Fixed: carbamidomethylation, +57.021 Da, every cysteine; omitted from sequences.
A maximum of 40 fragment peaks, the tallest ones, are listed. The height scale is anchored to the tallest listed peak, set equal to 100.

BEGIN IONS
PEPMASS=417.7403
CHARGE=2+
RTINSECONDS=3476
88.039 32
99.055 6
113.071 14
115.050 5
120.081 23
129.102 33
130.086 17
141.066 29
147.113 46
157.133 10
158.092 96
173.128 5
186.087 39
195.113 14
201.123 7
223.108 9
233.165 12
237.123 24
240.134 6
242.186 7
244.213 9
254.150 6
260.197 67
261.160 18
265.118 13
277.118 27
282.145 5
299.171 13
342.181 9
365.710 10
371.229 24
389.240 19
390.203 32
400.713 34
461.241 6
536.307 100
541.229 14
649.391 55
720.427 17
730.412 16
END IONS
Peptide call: NALFEIK - 70%; NALFELK - 30%
Observed mass: 833.466 Da
Peak identities, taking the likeliest candidate: 120.081: F immonium; 129.102: y1-H2O; 130.086: y1-NH3; 147.113: y1; 158.092: a2; 186.087: b2; 233.165: internal LF-CO; 242.186: y2-H2O; 260.197: y2; 261.160: internal LF; 277.118: internal FE; 282.145: b3-NH3; 299.171: b3; 371.229: y3-H2O; 389.240: y3; 390.203: internal LFE; 461.241: internal ALFE; 536.307: y4; 649.391: y5; 720.427: y6

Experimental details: The sample analysed here came from Entamoeba histolytica HM-1:IMSS. Conditions of this sample: strain: HM-1:IMSS; material: trophozoites; genotype: empty vector (pEhEx-HA mock); treatment: DSP crosslinking; medium: BIS medium; extract: anti-HA co-immunoprecipitation eluate. Proteins were digested with trypsin. Instrument of acquisition: Orbitrap Fusion Lumos.